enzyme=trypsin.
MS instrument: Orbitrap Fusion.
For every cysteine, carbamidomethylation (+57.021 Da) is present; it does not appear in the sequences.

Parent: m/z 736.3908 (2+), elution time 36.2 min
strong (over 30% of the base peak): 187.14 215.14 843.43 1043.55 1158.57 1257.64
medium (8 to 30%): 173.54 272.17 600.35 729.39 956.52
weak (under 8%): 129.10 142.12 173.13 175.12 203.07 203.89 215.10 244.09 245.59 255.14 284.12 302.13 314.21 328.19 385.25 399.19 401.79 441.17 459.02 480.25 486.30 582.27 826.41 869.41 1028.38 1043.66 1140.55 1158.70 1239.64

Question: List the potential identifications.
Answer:
  TLVDSINENTLPR | very strong, 99%

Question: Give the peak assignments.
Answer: y1 = 175.12, a2 = 187.14, DS internal = 203.07, VD internal = 215.10, b2 = 215.14, NE internal = 244.09, y2-NH3 = 255.14, y2 = 272.17, VDS-H2O internal = 284.12, VDS internal = 302.13, b3 = 314.21, LVD internal = 328.19, y3 = 385.25, y4 = 486.30, y5 = 600.35, y6 = 729.39, y7-NH3 = 826.41, y7 = 843.43, y8 = 956.52, y9 = 1043.55, y10-H2O = 1140.55, y10 = 1158.57, y11-H2O = 1239.64, y11 = 1257.64

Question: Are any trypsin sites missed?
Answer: There are none.